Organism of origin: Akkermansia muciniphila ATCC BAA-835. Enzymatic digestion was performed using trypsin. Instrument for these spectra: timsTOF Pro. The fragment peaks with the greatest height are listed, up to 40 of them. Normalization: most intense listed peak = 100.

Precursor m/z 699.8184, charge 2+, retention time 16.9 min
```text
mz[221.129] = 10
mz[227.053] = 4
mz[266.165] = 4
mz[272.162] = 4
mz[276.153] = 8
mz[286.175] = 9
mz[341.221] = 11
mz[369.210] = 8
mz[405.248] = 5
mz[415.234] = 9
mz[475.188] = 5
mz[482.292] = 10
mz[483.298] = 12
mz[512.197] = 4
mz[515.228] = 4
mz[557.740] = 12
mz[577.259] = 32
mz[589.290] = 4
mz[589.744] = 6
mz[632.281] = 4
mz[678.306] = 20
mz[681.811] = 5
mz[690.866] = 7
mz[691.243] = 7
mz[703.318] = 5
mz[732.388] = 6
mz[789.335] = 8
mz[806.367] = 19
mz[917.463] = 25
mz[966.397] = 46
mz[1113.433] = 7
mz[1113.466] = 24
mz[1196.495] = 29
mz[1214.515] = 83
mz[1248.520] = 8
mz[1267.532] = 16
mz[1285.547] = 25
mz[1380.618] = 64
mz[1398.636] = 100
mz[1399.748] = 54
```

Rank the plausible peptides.
LATFC(cam)QTWDEK (high)

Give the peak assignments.
y2 276.153
b3 286.175
b4-H2O 415.234
y7-NH3²⁺ 475.188
y4 577.259
y5 678.306
b6-H2O 703.318
y6-NH3 789.335
y6 806.367
y7 966.397
y8 1113.466
y9-H2O 1196.495
y9 1214.515
y10-H2O 1267.532
y10 1285.547
precursor 1398.636